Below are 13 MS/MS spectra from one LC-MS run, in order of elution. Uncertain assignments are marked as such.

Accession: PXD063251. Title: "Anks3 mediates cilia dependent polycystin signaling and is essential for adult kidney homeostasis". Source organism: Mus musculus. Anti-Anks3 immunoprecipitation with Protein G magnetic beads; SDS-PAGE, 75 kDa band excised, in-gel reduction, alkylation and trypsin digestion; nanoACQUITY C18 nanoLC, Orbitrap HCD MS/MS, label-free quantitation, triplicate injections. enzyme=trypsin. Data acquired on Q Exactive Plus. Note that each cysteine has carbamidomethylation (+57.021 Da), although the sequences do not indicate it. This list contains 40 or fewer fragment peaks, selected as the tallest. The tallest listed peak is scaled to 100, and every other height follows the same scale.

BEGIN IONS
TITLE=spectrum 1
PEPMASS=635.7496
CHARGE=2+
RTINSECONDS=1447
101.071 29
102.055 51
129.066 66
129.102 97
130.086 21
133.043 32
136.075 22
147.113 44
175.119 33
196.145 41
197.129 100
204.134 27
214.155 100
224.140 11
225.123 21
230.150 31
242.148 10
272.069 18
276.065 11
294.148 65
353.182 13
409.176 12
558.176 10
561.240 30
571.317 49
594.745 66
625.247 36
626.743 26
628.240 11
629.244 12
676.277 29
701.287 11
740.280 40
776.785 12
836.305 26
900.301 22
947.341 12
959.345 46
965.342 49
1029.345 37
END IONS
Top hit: QIECDSEDM[Oxidation]K
Chance of being right: 0.99
Identified fragments: 101.07 a1 | 102.06 immonium E | 129.10 y1-18 | 130.09 y1-17 | 133.04 immonium C(cam) | 147.11 y1 | 214.16 a2 | 224.14 b2-18 | 225.12 b2-17 | 230.15 y2-64 | 242.15 b2 | 294.15 y2 | 353.18 b3-18 | 409.18 y3 | 625.25 y5 | 626.74 precursor-18(2+) | 628.24 b5-18 | 676.28 y6-64 | 740.28 y6 | 836.31 y7-64 | 900.30 y7 | 959.35 b8-18 | 1029.35 y8

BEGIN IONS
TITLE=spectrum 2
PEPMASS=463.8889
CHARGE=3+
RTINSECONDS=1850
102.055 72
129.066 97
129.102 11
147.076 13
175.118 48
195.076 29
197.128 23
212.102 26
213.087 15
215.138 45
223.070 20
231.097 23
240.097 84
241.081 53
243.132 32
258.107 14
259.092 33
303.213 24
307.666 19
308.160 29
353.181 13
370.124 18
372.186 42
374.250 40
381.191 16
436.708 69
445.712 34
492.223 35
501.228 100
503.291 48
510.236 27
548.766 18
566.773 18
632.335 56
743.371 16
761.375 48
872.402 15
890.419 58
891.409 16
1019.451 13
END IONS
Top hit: EQLEEEEEAKR
Chance of being right: 0.99
Identified fragments: 102.06 a1 | 175.12 y1 | 215.14 int(LE-28) | 231.10 int(EE-28) | 240.10 b2-18 | 241.08 b2-17 | 243.13 int(LE) | 258.11 b2 | 259.09 int(EE) | 303.21 y2 | 307.67 y5-18(2+) | 308.16 y5-17(2+) | 353.18 b3-18 | 372.19 y6-18(2+) | 374.25 y3 | 381.19 y6(2+) | 436.71 y7-18(2+) | 445.71 y7(2+) | 501.23 y8-18(2+) | 503.29 y4 | 510.24 y8(2+) | 566.77 y9(2+) | 632.34 y5 | 743.37 y6-18 | 761.38 y6 | 872.40 y7-18 | 890.42 y7 | 1019.45 y8

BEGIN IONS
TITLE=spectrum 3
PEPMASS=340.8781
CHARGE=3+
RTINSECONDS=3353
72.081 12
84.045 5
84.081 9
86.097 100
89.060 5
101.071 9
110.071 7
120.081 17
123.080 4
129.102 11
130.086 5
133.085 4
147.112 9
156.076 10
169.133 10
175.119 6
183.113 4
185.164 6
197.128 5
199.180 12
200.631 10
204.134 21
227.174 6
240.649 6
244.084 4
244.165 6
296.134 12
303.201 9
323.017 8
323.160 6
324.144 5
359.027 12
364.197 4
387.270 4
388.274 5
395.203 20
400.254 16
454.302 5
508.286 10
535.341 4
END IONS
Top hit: GTHVIIPVGK
Chance of being right: 0.99
Identified fragments: 72.08 immonium V | 84.08 immonium K-17 | 86.10 immonium L/I | 110.07 immonium H | 129.10 y1-18 | 130.09 y1-17 | 147.11 y1 | 169.13 int(PV-28) | 197.13 int(PV) | 199.18 int(II-28) | 200.63 y4(2+) | 204.13 y2 | 227.17 int(II) | 296.13 b3 | 303.20 y3 | 395.20 b4 | 400.25 y4 | 508.29 b5

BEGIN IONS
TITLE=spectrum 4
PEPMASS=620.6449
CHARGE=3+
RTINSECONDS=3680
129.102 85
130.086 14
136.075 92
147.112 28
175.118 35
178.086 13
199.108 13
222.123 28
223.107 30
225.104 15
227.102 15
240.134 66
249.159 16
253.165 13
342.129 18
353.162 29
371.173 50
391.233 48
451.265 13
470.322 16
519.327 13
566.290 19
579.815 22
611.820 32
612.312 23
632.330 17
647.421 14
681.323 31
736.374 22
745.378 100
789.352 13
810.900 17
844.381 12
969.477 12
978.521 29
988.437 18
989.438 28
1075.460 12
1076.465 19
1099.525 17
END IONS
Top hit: [Gln->pyro-Glu]-QKMPEDGLSEDKKPFK
Chance of being right: 0.99
Identified fragments: 129.10 y1-18 | 130.09 y1-17 | 147.11 y1 | 199.11 int(PE-28) | 222.12 b2-18 | 223.11 b2-17 | 227.10 int(PE) | 240.13 b2 | 342.13 int(PED) | 353.16 b3-18 | 371.17 b3 | 391.23 y3 | 519.33 y4 | 632.33 y11(2+) | 647.42 y5 | 736.37 y13-18(2+) | 745.38 y13(2+) | 810.90 y14(2+) | 978.52 y8

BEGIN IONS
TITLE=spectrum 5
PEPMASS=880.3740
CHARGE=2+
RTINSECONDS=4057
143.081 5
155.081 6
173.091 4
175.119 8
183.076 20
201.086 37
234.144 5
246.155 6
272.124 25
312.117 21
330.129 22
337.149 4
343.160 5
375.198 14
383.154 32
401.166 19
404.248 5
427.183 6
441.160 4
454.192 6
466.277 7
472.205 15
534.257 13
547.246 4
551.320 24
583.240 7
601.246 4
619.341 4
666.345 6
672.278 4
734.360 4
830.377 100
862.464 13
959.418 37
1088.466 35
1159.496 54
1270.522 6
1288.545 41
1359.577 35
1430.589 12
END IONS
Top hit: EAEAAEAEEPWGDEAR
Chance of being right: 0.99
Identified fragments: 143.08 int(AA) | 173.09 a2 | 175.12 y1 | 183.08 b2-18 | 201.09 b2 | 246.16 y2 | 272.12 int(AEA) | 312.12 b3-18 | 330.13 b3 | 343.16 int(AEAA) | 375.20 y3 | 383.15 b4-18 | 401.17 b4 | 427.18 int(AEEP) | 454.19 b5-18 | 472.21 b5 | 547.25 y5 | 583.24 b6-18 | 601.25 b6 | 672.28 b7 | 830.38 y7 | 959.42 y8 | 1088.47 y9 | 1159.50 y10 | 1270.52 b12 | 1288.55 y11 | 1359.58 y12

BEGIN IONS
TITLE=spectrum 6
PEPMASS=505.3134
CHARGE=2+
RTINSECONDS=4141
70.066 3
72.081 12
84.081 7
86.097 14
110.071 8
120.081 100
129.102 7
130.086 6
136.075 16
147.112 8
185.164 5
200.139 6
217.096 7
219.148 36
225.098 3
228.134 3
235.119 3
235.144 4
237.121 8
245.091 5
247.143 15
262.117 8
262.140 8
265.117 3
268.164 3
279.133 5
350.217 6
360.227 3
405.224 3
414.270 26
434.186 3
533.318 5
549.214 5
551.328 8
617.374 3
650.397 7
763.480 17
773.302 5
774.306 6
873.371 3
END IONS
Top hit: FVLVHPAVK
Chance of being right: 0.99
Identified fragments: 70.07 immonium P | 72.08 immonium V | 84.08 immonium K-17 | 86.10 immonium L/I | 110.07 immonium H | 120.08 immonium F | 129.10 y1-18 | 130.09 y1-17 | 147.11 y1 | 219.15 a2 | 235.12 int(HP) | 247.14 b2 | 268.16 int(PAV) | 350.22 int(LVH) | 360.23 b3 | 405.22 int(VHPA) | 414.27 y4 | 551.33 y5 | 650.40 y6 | 763.48 y7

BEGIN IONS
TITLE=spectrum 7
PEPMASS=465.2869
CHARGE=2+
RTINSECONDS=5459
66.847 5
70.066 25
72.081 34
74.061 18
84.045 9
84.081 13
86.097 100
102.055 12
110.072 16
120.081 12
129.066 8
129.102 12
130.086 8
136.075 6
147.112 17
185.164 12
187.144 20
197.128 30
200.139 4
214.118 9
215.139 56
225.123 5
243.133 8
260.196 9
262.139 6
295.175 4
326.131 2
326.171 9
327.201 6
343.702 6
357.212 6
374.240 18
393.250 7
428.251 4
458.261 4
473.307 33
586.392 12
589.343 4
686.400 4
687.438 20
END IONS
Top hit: EITLVNLK
Chance of being right: 0.99
Identified fragments: 72.08 immonium V | 74.06 immonium T | 84.05 immonium E-18 | 84.08 immonium K-17 | 86.10 immonium L/I | 102.06 a1 | 129.10 y1-18 | 130.09 y1-17 | 147.11 y1 | 214.12 int(VN) | 215.14 a2 | 225.12 b2-18 | 243.13 b2 | 260.20 y2 | 326.17 b3-18 | 327.20 int(LVN) | 357.21 y3-17 | 374.24 y3 | 428.25 int(TLVN) | 473.31 y4 | 586.39 y5 | 687.44 y6

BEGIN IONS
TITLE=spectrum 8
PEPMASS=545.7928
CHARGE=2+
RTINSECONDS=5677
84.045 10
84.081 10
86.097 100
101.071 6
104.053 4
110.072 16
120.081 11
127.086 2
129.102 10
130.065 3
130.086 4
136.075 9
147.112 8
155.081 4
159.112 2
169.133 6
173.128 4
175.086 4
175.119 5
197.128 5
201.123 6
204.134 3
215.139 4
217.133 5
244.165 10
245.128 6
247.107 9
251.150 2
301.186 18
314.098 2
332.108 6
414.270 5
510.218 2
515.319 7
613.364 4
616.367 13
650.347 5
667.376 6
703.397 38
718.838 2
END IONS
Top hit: [Gln->pyro-Glu]-QYLSTTLGPK
Chance of being right: 0.99
Identified fragments: 84.05 a1 | 84.08 immonium K-17 | 86.10 immonium L/I | 101.07 immonium Q | 127.09 int(GP-28) | 129.10 y1-18 | 130.09 y1-17 | 136.08 immonium Y | 147.11 y1 | 155.08 int(GP) | 173.13 int(LS-28) | 197.13 int(TL-18) | 201.12 int(LS) | 215.14 int(TL) | 244.17 y2 | 247.11 a2 | 301.19 y3 | 414.27 y4 | 515.32 y5 | 616.37 y6 | 703.40 y7

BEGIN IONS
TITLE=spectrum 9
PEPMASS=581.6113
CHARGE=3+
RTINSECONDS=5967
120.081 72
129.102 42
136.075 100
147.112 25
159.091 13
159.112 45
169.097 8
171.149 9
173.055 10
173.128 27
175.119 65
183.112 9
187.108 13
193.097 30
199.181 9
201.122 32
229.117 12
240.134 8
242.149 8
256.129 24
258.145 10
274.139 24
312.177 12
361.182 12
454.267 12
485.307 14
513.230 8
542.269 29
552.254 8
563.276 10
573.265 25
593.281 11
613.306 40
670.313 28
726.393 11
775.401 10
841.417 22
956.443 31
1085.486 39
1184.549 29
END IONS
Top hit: DGLSSVVEDDLATEHR
Chance of being right: 0.99
Identified fragments: 173.06 b2 | 175.12 y1 | 256.13 int(SSV-18) | 258.15 a3 | 274.14 int(SSV) | 312.18 y2 | 542.27 y4 | 613.31 y5 | 726.39 y6 | 841.42 y7 | 956.44 y8 | 1085.49 y9 | 1184.55 y10

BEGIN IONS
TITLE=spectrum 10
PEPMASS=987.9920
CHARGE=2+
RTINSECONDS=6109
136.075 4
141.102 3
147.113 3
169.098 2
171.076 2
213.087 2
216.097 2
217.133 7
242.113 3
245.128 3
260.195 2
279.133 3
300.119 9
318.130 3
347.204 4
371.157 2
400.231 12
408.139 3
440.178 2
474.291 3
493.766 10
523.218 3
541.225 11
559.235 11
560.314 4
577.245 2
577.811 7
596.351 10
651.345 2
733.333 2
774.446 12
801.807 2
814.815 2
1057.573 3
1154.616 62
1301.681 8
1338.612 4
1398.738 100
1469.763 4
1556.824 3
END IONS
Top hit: TSETSAPFPAPDTINVATR
Chance of being right: 0.99
Identified fragments: 141.10 int(AP-28) | 169.10 int(AP) | 171.08 b2-18 | 213.09 int(PD) | 217.13 int(PF-28) | 245.13 int(PF) | 300.12 b3-18 | 318.13 b3 | 347.20 y3 | 493.77 y9(2+) | 559.24 b6-18 | 560.31 y5 | 577.25 b6 | 577.81 y11(2+) | 651.35 y12(2+) | 774.45 y7 | 1057.57 y10 | 1154.62 y11 | 1301.68 y12 | 1398.74 y13 | 1469.76 y14

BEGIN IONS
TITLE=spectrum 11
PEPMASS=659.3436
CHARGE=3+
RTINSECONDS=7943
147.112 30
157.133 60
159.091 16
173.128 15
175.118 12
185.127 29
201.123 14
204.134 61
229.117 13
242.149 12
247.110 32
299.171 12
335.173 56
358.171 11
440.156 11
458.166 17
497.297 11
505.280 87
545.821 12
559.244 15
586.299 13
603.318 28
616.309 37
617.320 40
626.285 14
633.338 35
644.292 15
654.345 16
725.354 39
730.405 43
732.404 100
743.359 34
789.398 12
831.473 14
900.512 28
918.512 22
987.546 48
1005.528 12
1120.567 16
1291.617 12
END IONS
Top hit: ALSGGGGSGVLDSSVVQGLMGK
Chance of being right: 0.99
Identified fragments: 147.11 y1 | 157.13 a2 | 173.13 int(LS-28) | 185.13 b2 | 201.12 int(LS) | 204.13 y2 | 229.12 int(LD) | 299.17 int(QGL) | 335.17 y3 | 505.28 y5 | 616.31 y6-17 | 617.32 y12(2+) | 626.29 b9-18 | 633.34 y6 | 644.29 b9 | 725.35 b10-18 | 732.40 y7 | 743.36 b10 | 831.47 y8 | 918.51 y9 | 1005.53 y10 | 1120.57 y11

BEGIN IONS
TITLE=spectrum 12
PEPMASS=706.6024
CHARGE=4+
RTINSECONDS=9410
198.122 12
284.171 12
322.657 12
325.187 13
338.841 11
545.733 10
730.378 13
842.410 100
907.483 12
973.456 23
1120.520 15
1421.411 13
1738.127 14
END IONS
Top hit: LNSIM[Oxidation]QASLPVQEYLFMPFDQAHK
Chance of being right: 0.60
Other contenders: other, 0.40
Identified fragments: 284.17 y2 | 325.19 int(PVQ) | 730.38 int(PVQEYL) | 842.41 y7 | 973.46 y8 | 1120.52 y9

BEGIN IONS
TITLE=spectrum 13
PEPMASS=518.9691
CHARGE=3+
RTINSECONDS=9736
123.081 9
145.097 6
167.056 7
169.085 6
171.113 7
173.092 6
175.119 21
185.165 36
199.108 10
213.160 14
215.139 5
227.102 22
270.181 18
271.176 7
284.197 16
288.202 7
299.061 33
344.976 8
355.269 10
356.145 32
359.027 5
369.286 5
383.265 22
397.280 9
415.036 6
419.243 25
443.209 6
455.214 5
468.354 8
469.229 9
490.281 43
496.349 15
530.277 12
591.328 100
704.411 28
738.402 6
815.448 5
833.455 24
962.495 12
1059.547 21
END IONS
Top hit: VLGLLPEEITAMLR
Chance of being right: 0.99
Identified fragments: 145.10 int(TA-28) | 171.11 int(LG) | 173.09 int(TA) | 175.12 y1 | 185.17 a2 | 199.11 int(PE-28) | 213.16 b2 | 215.14 int(IT) | 227.10 int(PE) | 270.18 b3 | 271.18 y2-17 | 284.20 int(LGL) | 288.20 y2 | 355.27 a4 | 356.15 int(PEE) | 383.27 b4 | 397.28 int(LGLL) | 419.24 y3 | 468.35 a5 | 469.23 int(LPEE) | 490.28 y4 | 496.35 b5 | 530.28 y9(2+) | 591.33 y5 | 704.41 y6 | 815.45 y7-18 | 833.46 y7 | 962.50 y8 | 1059.55 y9